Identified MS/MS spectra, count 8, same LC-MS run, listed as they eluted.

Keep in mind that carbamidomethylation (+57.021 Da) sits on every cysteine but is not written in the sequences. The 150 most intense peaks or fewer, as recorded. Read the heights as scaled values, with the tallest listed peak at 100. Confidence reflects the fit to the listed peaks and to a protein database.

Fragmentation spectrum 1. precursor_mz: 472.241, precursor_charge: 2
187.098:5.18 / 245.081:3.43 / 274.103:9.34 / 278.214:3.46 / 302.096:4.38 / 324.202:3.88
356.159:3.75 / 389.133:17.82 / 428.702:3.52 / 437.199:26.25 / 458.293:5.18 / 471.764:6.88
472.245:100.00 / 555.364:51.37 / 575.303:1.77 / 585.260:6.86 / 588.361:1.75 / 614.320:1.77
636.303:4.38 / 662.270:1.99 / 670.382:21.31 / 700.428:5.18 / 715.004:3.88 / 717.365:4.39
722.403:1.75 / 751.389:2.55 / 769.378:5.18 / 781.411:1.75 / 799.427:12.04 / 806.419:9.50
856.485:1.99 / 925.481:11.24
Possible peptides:
  SGEDPVAIR, 99%
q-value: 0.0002
Annotated peaks:
m/z 458.293: y(4)
m/z 555.364: y(5) +P
m/z 670.382: y(6) +D
m/z 799.427: y(7) +E
m/z 856.485: y(8) +G
m/z 274.103: b(3) +SGE
m/z 389.133: b(4) +D
m/z 585.260: b(6) +PV
m/z 769.378: b(8) +AI
m/z 781.411: y(7)-H2O
m/z 751.389: b(8)-H2O
m/z 472.245: p^2+
m/z 245.081: int(ED)
m/z 302.096: int(GED)

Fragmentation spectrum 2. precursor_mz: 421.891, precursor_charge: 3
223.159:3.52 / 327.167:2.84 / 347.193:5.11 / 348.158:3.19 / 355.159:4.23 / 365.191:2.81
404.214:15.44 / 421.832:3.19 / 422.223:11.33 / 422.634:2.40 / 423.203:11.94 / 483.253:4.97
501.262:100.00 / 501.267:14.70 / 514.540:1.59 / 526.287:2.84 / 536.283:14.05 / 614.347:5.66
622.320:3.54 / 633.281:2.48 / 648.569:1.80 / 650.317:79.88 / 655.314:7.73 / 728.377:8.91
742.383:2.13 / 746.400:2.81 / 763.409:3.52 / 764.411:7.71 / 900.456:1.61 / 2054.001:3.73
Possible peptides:
  HIDGLNLPGAEK, 90%
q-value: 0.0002
Annotated peaks:
m/z 347.193: y(3) +AEK
m/z 404.214: y(4) +G
m/z 501.267: y(5) +P
m/z 614.347: y(6) +L
m/z 536.283: b(5)
m/z 650.317: b(6) +N
m/z 763.409: b(7) +L
m/z 483.253: y(5)-H2O
m/z 900.456: b(9)-NH3
m/z 223.159: a(2)
m/z 355.159: int(PGAE)

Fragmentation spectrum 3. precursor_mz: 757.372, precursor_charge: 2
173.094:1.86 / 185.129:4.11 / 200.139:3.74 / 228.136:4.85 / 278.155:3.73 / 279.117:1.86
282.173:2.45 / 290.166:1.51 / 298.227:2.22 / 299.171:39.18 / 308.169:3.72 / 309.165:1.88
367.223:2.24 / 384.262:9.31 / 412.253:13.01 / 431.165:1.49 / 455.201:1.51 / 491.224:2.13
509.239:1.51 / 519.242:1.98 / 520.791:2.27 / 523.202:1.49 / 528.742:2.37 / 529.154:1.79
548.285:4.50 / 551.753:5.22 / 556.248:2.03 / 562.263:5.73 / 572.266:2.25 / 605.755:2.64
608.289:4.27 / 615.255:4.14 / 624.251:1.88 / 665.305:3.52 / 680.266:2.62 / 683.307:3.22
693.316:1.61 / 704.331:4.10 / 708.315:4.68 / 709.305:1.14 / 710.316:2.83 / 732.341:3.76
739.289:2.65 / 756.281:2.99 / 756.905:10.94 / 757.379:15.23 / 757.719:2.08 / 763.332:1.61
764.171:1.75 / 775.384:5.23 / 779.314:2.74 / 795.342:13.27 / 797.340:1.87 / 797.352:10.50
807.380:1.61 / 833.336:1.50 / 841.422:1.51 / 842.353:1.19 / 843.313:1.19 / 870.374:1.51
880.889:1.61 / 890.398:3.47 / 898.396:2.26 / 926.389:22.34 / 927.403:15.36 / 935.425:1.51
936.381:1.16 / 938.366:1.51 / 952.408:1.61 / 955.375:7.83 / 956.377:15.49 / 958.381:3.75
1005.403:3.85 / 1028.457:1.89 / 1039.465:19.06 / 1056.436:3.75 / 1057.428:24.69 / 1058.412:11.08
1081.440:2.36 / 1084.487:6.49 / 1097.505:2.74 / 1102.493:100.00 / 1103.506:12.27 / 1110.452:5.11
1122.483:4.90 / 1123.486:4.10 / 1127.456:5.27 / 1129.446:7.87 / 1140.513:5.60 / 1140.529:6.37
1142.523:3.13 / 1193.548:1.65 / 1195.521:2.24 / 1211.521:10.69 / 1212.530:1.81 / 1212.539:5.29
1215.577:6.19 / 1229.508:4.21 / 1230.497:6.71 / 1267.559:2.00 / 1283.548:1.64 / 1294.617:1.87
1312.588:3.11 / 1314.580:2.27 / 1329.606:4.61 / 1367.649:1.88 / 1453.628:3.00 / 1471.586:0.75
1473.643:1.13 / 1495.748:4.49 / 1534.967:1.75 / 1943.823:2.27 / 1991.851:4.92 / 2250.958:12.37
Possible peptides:
  ALNLPDDANQDSIK, 99%
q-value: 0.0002
Annotated peaks:
m/z 704.331: y(6)
m/z 775.384: y(7) +A
m/z 890.398: y(8) +D
m/z 1102.493: y(10) +PD
m/z 551.753: y(10)^2+
m/z 1215.577: y(11) +L
m/z 608.289: y(11)^2+
m/z 1329.606: y(12) +N
m/z 665.305: y(12)^2+
m/z 185.129: b(2) +AL
m/z 299.171: b(3) +N
m/z 412.253: b(4) +L
m/z 1367.649: b(13)
m/z 1084.487: y(10)-H2O
m/z 1312.588: y(12)-NH3
m/z 384.262: a(4)
m/z 757.379: p^2+
m/z 1103.506: y(10) iso1
Probably co-isolated: GIHPNYDEITATCSCGNVMK/3 at m/z 756.33, with y(2) 278.155, b(3) 308.169, y(5) 548.285, y(6) 708.315, y(7) 795.342, b(7) 797.352, b(8) 926.389, y(8) 955.375, b(9) 1039.465, y(10) 1127.456, b(10) 1140.529

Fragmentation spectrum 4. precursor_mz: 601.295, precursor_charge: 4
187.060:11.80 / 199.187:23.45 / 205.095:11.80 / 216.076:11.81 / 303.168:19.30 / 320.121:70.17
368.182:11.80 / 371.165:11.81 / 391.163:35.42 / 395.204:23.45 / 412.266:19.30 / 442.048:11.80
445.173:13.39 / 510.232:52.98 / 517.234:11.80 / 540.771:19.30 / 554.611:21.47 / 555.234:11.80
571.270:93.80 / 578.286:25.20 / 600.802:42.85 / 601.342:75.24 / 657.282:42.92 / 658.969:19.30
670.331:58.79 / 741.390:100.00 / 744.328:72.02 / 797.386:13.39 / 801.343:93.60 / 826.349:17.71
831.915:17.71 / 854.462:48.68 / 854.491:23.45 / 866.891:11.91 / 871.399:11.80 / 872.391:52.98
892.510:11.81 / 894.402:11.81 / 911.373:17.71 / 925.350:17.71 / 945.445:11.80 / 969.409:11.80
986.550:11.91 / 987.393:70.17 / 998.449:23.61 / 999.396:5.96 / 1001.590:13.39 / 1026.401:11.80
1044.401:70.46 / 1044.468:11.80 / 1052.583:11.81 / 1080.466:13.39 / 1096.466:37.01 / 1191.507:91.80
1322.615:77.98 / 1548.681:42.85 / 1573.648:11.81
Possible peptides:
  IINACSQAGHVGNPELAVYSSSK, 90%
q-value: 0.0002
Annotated peaks:
m/z 571.270: y(5)
m/z 670.331: y(6) +V
m/z 741.390: y(7) +A
m/z 854.462: y(8) +L
m/z 540.771: y(10)^2+ +PE
m/z 412.266: b(4)
m/z 1322.615: b(13)
m/z 1548.681: b(15) +PE
m/z 866.891: b(17)^2+ +LA
m/z 303.168: y(3)-H2O
m/z 555.234: b(5)-NH3
m/z 1191.507: b(12)-NH3
m/z 199.187: a(2)

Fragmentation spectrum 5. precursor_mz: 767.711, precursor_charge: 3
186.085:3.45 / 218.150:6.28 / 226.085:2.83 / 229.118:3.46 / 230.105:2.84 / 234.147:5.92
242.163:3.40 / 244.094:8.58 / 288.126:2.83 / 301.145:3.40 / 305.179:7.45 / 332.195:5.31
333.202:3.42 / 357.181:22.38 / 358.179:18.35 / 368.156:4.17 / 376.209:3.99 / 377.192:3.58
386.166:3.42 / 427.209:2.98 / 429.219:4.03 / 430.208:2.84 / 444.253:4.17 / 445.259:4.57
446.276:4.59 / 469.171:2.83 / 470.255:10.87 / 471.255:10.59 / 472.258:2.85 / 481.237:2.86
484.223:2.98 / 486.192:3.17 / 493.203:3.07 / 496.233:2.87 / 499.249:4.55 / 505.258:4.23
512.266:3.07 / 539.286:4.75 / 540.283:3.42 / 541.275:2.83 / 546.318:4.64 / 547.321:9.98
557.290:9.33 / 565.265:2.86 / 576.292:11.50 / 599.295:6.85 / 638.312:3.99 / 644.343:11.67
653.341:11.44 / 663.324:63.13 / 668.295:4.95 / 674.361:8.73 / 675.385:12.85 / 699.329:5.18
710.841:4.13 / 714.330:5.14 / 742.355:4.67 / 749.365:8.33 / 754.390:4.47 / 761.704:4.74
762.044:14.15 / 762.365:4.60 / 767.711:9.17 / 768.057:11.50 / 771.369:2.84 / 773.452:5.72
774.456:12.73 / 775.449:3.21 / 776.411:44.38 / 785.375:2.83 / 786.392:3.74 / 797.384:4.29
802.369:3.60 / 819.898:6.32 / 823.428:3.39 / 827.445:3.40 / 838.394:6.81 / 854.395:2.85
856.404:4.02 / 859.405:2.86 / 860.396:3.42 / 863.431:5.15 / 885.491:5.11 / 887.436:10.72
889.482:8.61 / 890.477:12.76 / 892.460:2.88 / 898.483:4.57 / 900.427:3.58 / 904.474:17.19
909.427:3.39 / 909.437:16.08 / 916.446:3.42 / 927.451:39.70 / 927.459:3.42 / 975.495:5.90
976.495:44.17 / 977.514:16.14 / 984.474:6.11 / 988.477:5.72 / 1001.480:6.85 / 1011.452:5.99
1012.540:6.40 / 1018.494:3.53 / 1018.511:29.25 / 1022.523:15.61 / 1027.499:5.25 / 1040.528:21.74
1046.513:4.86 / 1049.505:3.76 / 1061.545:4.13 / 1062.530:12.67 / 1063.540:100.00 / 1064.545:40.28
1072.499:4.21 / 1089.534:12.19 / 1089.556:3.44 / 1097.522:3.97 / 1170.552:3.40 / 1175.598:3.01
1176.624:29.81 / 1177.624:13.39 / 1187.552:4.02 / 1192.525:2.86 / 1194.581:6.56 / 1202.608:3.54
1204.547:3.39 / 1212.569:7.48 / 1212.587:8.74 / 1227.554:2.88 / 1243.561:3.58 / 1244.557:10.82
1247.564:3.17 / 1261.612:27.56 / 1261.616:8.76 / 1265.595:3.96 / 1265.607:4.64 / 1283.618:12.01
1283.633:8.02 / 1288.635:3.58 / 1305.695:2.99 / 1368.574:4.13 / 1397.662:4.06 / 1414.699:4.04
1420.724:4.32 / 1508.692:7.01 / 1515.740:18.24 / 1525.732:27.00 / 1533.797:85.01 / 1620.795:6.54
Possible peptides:
  EAGQIKDNAIGDANQLSAEAASK, 99%
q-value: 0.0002
Annotated peaks:
m/z 234.147: y(2) +SK
m/z 305.179: y(3) +A
m/z 376.209: y(4) +A
m/z 505.258: y(5) +E
m/z 576.292: y(6) +A
m/z 663.324: y(7) +S
m/z 776.411: y(8) +L
m/z 904.474: y(9) +Q
m/z 1018.511: y(10) +N
m/z 1089.534: y(11) +A
m/z 1204.547: y(12) +D
m/z 1261.612: y(13) +G
m/z 1022.523: y(20)^2+
m/z 386.166: b(4)
m/z 499.249: b(5) +I
m/z 742.355: b(7) +KD
m/z 856.404: b(8) +N
m/z 927.451: b(9) +A
m/z 1040.528: b(10) +I
m/z 1097.522: b(11) +G
m/z 1212.587: b(12) +D
m/z 1283.618: b(13) +A
m/z 1397.662: b(14) +N
m/z 699.329: b(14)^2+
m/z 1525.732: b(15) +Q
m/z 819.898: b(16)^2+ +L
m/z 863.431: b(17)^2+ +S
m/z 887.436: y(9)-NH3
m/z 1001.480: y(10)-NH3
m/z 1072.499: y(11)-NH3
m/z 1187.552: y(12)-NH3
m/z 1243.561: y(13)-H2O
m/z 1244.557: y(13)-NH3
m/z 714.330: y(15)-H2O^2+
m/z 771.369: y(16)-H2O^2+
m/z 368.156: b(4)-H2O
m/z 481.237: b(5)-H2O
m/z 838.394: b(8)-H2O
m/z 909.437: b(9)-H2O
m/z 512.266: b(10)-NH3^2+
m/z 1194.581: b(12)-H2O
m/z 1265.607: b(13)-H2O
m/z 1508.692: b(15)-NH3
m/z 1620.795: b(16)-H2O
m/z 854.395: b(17)-H2O^2+
m/z 230.105: a(3)
m/z 471.255: a(5)
m/z 1012.540: a(10)
m/z 761.704: p-H2O^3+
m/z 762.044: p-NH3^3+
m/z 767.711: p^3+
m/z 186.085: int(GQ)
m/z 244.094: int(GDA)
m/z 472.258: a(5) iso1
m/z 768.057: p^3+ iso1
Probably co-isolated: IDQLSSDVQTLNAK/2 at m/z 766.40, with y(2) 218.150, b(2) 229.118, y(3) 332.195, b(3) 357.181, b(4) 470.255, y(5) 546.318, b(5) 557.290, y(7) 773.452, y(9) 975.495, y(10) 1062.530

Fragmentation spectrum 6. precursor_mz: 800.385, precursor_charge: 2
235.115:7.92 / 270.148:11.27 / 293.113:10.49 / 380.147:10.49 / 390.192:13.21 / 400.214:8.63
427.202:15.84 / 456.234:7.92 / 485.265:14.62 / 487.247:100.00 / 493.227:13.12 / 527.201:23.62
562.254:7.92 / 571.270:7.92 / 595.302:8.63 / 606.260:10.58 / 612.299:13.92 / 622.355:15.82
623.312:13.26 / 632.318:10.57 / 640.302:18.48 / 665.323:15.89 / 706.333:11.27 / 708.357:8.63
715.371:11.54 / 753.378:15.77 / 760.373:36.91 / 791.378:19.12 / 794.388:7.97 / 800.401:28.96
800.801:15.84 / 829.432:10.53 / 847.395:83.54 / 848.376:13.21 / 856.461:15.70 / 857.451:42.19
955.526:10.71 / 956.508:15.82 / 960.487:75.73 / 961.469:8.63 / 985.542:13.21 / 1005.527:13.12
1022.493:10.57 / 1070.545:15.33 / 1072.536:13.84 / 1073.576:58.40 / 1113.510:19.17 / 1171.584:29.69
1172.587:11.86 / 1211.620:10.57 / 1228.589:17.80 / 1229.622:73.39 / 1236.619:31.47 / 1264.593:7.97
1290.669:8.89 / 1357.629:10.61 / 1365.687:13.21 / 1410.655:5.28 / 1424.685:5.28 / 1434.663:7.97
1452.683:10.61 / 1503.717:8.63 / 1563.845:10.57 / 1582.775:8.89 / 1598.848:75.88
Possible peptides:
  FSEYLLSCLPGEGK, 99%
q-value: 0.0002
Annotated peaks:
m/z 390.192: y(4)
m/z 487.247: y(5) +P
m/z 760.373: y(7) +CL
m/z 847.395: y(8) +S
m/z 960.487: y(9) +L
m/z 1073.576: y(10) +L
m/z 1236.619: y(11) +Y
m/z 1365.687: y(12) +E
m/z 1452.683: y(13) +S
m/z 235.115: b(2) +FS
m/z 527.201: b(4) +EY
m/z 640.302: b(5) +L
m/z 753.378: b(6) +L
m/z 1113.510: b(9) +SCL
m/z 1434.663: y(13)-H2O
m/z 612.299: a(5)
m/z 791.378: p-H2O^2+
m/z 293.113: int(EY)
m/z 380.147: int(SEY)
m/z 493.227: int(SEYL)
Probably co-isolated: GLAQGTDVSFGTFGLK/2 at m/z 799.41, with y(6) 622.355, y(8) 856.461, y(9) 955.526, y(10) 1070.545, y(11) 1171.584

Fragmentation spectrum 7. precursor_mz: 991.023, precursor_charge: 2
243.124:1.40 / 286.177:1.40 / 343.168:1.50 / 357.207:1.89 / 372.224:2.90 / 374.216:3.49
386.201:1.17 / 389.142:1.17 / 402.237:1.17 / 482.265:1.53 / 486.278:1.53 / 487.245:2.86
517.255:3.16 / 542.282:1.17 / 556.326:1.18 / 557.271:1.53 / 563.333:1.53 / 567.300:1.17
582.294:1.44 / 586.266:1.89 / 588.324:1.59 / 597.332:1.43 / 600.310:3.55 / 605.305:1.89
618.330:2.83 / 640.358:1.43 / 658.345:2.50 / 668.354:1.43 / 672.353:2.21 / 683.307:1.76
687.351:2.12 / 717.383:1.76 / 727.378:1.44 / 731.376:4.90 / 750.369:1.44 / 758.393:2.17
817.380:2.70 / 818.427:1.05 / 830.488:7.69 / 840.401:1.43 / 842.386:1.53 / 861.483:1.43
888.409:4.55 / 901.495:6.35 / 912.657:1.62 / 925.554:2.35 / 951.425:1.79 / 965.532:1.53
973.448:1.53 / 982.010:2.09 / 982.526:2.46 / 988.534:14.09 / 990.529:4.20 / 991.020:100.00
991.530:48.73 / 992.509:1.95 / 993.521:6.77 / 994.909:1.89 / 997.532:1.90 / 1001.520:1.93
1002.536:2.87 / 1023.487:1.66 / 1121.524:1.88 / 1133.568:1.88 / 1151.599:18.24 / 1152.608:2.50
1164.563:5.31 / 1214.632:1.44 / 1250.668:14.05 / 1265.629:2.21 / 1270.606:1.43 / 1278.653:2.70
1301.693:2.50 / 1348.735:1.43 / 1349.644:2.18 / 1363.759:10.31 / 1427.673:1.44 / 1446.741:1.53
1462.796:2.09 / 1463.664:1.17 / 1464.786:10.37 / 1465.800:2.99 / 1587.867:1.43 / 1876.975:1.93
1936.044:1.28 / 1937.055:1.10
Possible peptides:
  KSTAETIVYSALETLAQR, 99%
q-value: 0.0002
Protein match: Small ribosomal subunit protein uS7 (rpsG, A6TEX9)
Species: Klebsiella pneumoniae
Annotated peaks:
m/z 374.216: y(3) +AQR
m/z 588.324: y(5) +TL
m/z 717.383: y(6) +E
m/z 901.495: y(8) +AL
m/z 988.534: y(9) +S
m/z 1250.668: y(11) +VY
m/z 1363.759: y(12) +I
m/z 1464.786: y(13) +T
m/z 517.255: b(5)
m/z 618.330: b(6) +T
m/z 731.376: b(7) +I
m/z 830.488: b(8) +V
m/z 993.521: b(9) +Y
m/z 1151.599: b(11) +SA
m/z 486.278: y(9)-NH3^2+
m/z 1446.741: y(13)-H2O
m/z 600.310: b(6)-H2O
m/z 1133.568: b(11)-H2O
m/z 567.300: b(11)-H2O^2+
m/z 965.532: a(9)
m/z 982.010: p-H2O^2+
m/z 982.526: p-NH3^2+
m/z 991.020: p^2+
m/z 286.177: int(TLA)
m/z 991.530: p^2+ iso1
m/z 1152.608: b(11) iso1
m/z 1465.800: y(13) iso1

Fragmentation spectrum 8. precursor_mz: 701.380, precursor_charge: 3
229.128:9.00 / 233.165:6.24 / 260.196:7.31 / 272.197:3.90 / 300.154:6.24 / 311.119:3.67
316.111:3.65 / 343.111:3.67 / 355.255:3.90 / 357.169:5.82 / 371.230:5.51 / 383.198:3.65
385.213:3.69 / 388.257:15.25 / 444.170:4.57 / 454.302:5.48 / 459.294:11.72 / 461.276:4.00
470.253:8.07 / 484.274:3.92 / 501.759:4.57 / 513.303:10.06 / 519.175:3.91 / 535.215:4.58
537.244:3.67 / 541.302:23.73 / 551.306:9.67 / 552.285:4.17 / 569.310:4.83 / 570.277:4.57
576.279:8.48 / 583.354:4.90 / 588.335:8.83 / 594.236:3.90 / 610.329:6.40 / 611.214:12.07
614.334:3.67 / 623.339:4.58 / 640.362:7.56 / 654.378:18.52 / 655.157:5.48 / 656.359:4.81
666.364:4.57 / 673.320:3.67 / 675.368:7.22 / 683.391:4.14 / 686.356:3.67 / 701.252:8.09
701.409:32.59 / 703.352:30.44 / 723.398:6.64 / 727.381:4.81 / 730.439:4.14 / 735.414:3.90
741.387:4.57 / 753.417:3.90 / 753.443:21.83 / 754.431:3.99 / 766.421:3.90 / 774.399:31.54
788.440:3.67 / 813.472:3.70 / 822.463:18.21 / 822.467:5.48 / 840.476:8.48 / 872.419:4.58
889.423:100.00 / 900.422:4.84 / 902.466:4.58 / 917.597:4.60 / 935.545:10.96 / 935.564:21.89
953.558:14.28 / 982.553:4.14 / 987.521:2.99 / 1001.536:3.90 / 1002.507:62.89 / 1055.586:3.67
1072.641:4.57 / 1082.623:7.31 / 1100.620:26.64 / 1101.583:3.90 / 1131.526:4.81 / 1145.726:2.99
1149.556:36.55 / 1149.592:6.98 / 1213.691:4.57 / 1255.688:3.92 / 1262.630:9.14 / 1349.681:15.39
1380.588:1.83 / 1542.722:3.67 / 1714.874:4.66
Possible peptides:
  LADAGILVSLFIDADEAQIK, 99%
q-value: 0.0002
Protein match: Pyridoxine 5'-phosphate synthase (pdxJ, A6TCH8)
Species: Klebsiella pneumoniae
Annotated peaks:
m/z 260.196: y(2) +IK
m/z 388.257: y(3) +Q
m/z 459.294: y(4) +A
m/z 588.335: y(5) +E
m/z 703.352: y(6) +D
m/z 774.399: y(7) +A
m/z 889.423: y(8) +D
m/z 1002.507: y(9) +I
m/z 501.759: y(9)^2+
m/z 1149.592: y(10) +F
m/z 1262.630: y(11) +L
m/z 1349.681: y(12) +S
m/z 675.368: y(12)^2+
m/z 300.154: b(3) +LAD
m/z 541.302: b(6) +AGI
m/z 654.378: b(7) +L
m/z 753.443: b(8) +V
m/z 840.476: b(9) +S
m/z 953.558: b(10) +L
m/z 1100.620: b(11) +F
m/z 1213.691: b(12) +I
m/z 1714.874: b(17)
m/z 371.230: y(3)-NH3
m/z 872.419: y(8)-NH3
m/z 623.339: y(11)-NH3^2+
m/z 666.364: y(12)-H2O^2+
m/z 735.414: b(8)-H2O
m/z 822.467: b(9)-H2O
m/z 935.564: b(10)-H2O
m/z 1082.623: b(11)-H2O
m/z 513.303: a(6)
m/z 1072.641: a(11)
m/z 316.111: int(ADE)
m/z 357.169: int(DAGI)
m/z 444.170: int(DEAQ)
m/z 461.276: int(SLFI)

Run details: Taxonomy: Klebsiella pneumoniae subsp. pneumoniae KP5-1. The peptides result from digestion with trypsin. Mass spectrometer: TripleTOF 5600.